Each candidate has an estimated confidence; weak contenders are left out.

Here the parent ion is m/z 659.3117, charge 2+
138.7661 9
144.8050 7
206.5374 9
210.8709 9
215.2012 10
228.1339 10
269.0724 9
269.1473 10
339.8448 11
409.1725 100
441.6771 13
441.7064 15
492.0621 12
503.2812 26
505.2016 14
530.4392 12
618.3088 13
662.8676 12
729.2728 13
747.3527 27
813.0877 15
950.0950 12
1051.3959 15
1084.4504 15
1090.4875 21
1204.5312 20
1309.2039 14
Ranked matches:
1. LNEDVEDLNEK | 0.99
PTMs: none; Chemical formula: C54H88N14O24; Monoisotopic mass: 1316.6096 Da; Precursor mass error: -0.6 ppm; Backbone bonds with an ion: 5 of 10; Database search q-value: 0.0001; Measured neutral mass: 1316.609 Da
Annotation: y6 at 747.35, y4 at 503.28, y9 at 1090.49, y10 at 1204.53, y5 at 618.31, b2 at 228.13

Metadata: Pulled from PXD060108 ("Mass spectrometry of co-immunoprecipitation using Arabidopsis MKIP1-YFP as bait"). The specimen is from Arabidopsis thaliana. Soluble leaf proteins immunoprecipitated with anti-YFP µMACS beads; TCA precipitation, microwave trypsin digestion, optional Phoenix cleanup; nanoAcquity C18 90-min gradient, Q Exactive DDA top12 HCD; MaxQuant. The sample: strain: Col-0; extract: anti-YFP co-immunoprecipitate. Digestion enzyme: trypsin. Acquisition instrument: Q Exactive. Peaks come from MaxQuant's processed lists, in which most multiply charged fragments are given as 1+.